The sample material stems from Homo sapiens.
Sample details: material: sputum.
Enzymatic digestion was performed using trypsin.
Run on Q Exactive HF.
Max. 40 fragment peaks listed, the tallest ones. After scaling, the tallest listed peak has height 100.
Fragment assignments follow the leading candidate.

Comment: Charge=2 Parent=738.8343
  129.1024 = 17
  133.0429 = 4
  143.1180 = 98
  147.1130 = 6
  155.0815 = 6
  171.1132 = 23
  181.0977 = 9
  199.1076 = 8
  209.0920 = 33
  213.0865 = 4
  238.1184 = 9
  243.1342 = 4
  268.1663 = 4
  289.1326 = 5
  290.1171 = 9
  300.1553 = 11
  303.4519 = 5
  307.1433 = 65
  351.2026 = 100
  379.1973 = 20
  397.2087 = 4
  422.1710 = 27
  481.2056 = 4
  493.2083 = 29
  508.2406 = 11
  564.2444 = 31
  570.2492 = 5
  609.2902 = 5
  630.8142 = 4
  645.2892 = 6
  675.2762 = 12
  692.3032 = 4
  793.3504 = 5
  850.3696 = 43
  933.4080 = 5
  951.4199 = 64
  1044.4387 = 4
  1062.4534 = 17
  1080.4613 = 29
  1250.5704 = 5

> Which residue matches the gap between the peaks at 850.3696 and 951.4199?
The residue mass of threonine (T) is 101.0477, which matches the gap of 101.0503.

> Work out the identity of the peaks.
147.1130 is y1 +K, 307.1433 is y2 +C[Carbamidomethyl], 422.1710 is y3 +D, 493.2083 is y4 +A, 564.2444 is y5 +A, 692.3032 is y6 +Q, 793.3504 is y7 +T, 850.3696 is y8 +G, 951.4199 is y9 +T, 1080.4613 is y10 +E, 1250.5704 is y12 +GL, 397.2087 is b4, 129.1024 is y1-H2O, 289.1326 is y2-H2O, 290.1171 is y2-NH3, 675.2762 is y6-NH3, 933.4080 is y9-H2O, 1062.4534 is y10-H2O, 209.0920 is b2-H2O, 379.1973 is b4-H2O, 508.2406 is b5-H2O, 609.2902 is b6-H2O, 199.1076 is a2, 143.1180 is internal GL-CO, 155.0815 is internal PG, 171.1132 is internal GL, 243.1342 is internal LE, 268.1663 is internal PGL, 300.1553 is internal GLE, 133.0429 is imm(C(cam))

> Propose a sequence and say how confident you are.
1. EPGLETGTQAADC[Carbamidomethyl]K, 99%

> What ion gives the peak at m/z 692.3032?
Assignment for m/z 692.3032: y6, i.e. the last 6 residues (QAADCK), charge 1+.

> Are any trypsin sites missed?
No.

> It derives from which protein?
CHD9 neighbor protein (CHD9NB, A0A1B0GV96), residues 26 to 39.